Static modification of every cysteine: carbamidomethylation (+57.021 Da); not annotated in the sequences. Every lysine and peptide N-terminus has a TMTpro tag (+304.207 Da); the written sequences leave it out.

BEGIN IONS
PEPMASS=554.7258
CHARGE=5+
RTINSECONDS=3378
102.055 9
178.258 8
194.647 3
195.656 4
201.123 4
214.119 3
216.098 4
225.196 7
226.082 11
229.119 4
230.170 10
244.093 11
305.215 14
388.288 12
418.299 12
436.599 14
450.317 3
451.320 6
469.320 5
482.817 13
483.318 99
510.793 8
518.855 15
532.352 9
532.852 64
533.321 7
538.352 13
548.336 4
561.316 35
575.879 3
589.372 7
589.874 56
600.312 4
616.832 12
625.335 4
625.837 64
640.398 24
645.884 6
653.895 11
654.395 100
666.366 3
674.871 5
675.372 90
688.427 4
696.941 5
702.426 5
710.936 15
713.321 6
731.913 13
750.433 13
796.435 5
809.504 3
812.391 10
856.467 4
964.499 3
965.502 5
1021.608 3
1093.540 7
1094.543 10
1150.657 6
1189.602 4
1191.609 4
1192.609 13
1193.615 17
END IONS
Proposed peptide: IDKVNEIVETNRPDSK
Reliability: secure
Modifications: only the fixed ones
Theoretical neutral mass: 2768.5854 Da
Backbone bonds with an ion: 13 of 15
From protein: 26S proteasome non-ATPase regulatory subunit 6 (Psmd6, Q99JI4)
Protein positions: 347-362
Residues the ladder does not order: N11-R12, P13-D14
Fragment assignments:
m/z 451.320: y1
m/z 538.352: y2
m/z 750.433: y4
m/z 510.793: y6(2+)
m/z 561.316: y7(2+)
m/z 625.837: y8(2+)
m/z 675.372: y9(2+)
m/z 731.913: y10(2+)
m/z 796.435: y11(2+)
m/z 418.299: b1
m/z 533.321: b2
m/z 483.318: b3(2+)
m/z 532.852: b4(2+)
m/z 589.874: b5(2+)
m/z 654.395: b6(2+)
m/z 710.936: b7(2+)
m/z 616.832: y8-H2O(2+)
m/z 666.366: y9-H2O(2+)
m/z 645.884: b6-NH3(2+)
m/z 702.426: b7-NH3(2+)
m/z 201.123: internal-VE-CO
m/z 214.119: internal-VN
m/z 216.098: internal-TN
m/z 226.082: internal-NE-H2O
m/z 229.119: internal-VE
m/z 244.093: internal-NE
m/z 548.336: internal-DK
m/z 102.055: Imm-E
m/z 305.215: tag ion

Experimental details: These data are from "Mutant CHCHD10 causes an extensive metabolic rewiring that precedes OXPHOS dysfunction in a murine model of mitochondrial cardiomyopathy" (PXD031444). The analysed material came from Mus musculus. Sample conditions: material: heart. Digestion enzyme: trypsin. Spectra from Orbitrap Fusion Lumos, fragmentation method HCD.